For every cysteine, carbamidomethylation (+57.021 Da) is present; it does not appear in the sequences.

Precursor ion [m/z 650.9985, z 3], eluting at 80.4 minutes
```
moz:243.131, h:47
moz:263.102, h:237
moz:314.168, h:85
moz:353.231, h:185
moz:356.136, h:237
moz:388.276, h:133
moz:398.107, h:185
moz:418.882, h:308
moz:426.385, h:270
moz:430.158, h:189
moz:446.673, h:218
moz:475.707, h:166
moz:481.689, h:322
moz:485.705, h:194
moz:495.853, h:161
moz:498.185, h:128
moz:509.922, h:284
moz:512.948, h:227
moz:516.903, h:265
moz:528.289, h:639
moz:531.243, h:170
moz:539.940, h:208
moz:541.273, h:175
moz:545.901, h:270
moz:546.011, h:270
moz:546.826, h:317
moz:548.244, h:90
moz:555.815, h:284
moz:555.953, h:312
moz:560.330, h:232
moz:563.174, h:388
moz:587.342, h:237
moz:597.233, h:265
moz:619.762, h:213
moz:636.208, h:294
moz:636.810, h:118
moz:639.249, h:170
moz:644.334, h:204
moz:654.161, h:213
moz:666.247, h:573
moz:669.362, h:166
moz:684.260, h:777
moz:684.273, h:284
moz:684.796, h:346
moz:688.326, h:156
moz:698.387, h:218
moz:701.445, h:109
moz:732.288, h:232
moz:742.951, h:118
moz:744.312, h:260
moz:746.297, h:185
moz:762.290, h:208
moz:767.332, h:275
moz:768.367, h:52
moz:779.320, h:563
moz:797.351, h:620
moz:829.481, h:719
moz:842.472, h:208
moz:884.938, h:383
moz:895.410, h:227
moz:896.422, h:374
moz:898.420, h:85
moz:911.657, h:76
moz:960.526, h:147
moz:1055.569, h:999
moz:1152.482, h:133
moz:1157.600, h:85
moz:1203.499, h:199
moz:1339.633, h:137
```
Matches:
1. GSDHEASLVPEELAELVR | 0.90
Modified residues: none
Elemental formula: C83H135N23O31
Theoretical neutral mass: 1949.9694 Da
Error: +2.2 ppm
Measured neutral mass: 1949.974 Da
Order not fixed by the main ion series: G1-A6, P10-E11, E12-L13, A14-R18
Explained peaks:
528.289  y9++
587.342  y5
597.233  b6
666.247  b7-H2O
669.362  y12-NH3++
684.260  b7
779.320  b8-H2O
797.351  b8
829.481  y7
896.422  b9
1055.569  y9

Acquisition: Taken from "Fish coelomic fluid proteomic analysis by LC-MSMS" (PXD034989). Cleaved with trypsin. Instrument | timsTOF Pro.